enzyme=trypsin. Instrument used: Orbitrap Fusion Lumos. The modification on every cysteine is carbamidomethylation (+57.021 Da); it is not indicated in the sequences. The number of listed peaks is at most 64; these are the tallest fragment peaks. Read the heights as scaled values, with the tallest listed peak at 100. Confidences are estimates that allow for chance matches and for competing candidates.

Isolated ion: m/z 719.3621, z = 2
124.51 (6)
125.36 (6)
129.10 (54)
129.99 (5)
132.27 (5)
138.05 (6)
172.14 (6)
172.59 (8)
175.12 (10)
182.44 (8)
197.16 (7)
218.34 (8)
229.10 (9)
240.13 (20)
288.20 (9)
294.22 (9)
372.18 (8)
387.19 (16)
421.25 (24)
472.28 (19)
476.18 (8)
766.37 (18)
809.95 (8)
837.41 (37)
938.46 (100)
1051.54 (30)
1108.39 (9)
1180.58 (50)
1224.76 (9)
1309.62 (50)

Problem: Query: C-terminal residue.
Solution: R, that is, arginine.

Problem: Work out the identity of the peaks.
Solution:
ion	m/z
y8	938.46
y10	1180.58
y11	1309.62
y7	837.41
y9	1051.54
y3	421.25
b2-H2O	240.13
y6	766.37
b3	387.19
y1	175.12
internal-EEI	372.18

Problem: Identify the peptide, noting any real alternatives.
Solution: KEEITATEDVFR [0.99]

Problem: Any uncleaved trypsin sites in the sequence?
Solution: Yes: after K1 (1 in all).

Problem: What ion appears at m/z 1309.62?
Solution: The signal at m/z 1309.62 corresponds to y11, namely the last 11 residues (EEITATEDVFR), charge 1+.